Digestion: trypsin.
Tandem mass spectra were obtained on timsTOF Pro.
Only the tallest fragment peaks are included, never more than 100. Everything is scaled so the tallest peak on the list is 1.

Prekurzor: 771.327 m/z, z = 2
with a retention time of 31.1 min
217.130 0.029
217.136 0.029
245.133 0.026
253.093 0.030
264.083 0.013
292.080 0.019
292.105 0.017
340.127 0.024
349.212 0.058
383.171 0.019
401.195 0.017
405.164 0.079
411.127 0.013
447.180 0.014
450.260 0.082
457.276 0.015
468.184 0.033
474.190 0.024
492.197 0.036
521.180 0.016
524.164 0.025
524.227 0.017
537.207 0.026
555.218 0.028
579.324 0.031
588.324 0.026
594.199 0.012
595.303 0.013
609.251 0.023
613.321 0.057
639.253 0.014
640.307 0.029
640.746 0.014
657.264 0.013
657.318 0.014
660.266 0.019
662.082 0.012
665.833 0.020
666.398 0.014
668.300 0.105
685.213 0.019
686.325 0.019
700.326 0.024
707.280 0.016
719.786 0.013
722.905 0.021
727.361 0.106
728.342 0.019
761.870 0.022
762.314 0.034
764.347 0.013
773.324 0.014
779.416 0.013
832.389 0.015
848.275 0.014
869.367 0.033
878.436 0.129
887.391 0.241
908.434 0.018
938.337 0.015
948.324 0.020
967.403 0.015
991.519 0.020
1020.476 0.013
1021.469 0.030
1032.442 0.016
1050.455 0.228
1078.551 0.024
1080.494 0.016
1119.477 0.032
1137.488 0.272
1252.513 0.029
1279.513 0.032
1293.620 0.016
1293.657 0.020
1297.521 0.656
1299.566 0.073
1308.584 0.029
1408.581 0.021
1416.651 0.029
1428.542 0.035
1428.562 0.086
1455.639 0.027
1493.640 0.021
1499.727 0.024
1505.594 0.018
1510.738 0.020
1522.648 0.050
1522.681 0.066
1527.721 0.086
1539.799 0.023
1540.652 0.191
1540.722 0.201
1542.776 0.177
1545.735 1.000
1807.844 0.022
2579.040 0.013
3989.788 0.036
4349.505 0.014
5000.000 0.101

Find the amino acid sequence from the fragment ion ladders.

Neutral precursor mass: 1540.639 Da, from m/z 771.327 at charge 2+.

y ions read from the C-terminal end; the starting point is water plus a proton (19.018):
y? 349.212: +330.194 = a gap of unknown composition
y? 450.260: +101.048 = T
y? 613.321: +163.061 = Y
y? 727.361: +114.040 = N
y? 887.391: +160.030 = C(+57.02)
y? 1050.455: +163.064 = Y
y? 1137.488: +87.033 = S
y? 1297.521: +160.033 = C(+57.02)
y? 1428.562: +131.041 = M
Gap from the last y ion to MH+: 113.08 = L/I

Reading the b ions from the N-terminus, with a proton (1.007) as the start:
b2 245.133: +244.126 = a gap that may be F + P, or L/I + M (this step gives no order)
b3 405.164: +160.031 = C(+57.02)
b4 492.197: +87.033 = S

Sequence with mass gaps: LMC(cam)SYC(cam)NYT{330.194}. Any L could be I.

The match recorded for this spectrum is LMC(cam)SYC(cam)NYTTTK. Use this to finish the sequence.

330.194 Da is TTK, whose residues add up to 330.190.
The whole peptide comes to 1540.636 Da, against 1540.639 measured.

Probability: 0.99
Fragment ions: {"a2": 217.136, "b2": 245.133, "y3": 349.212, "b3": 405.164, "y4": 450.260, "b4-H2O": 474.190, "b4": 492.197, "y5-H2O": 595.303, "y5": 613.321, "y10-NH3++": 640.746, "y6": 727.361, "p-H2O++": 762.314, "y7": 887.391, "y8-H2O": 1032.442, "y8": 1050.455, "y9-H2O": 1119.477, "y9": 1137.488, "y10-H2O": 1279.513, "y10": 1297.521, "y11": 1428.562}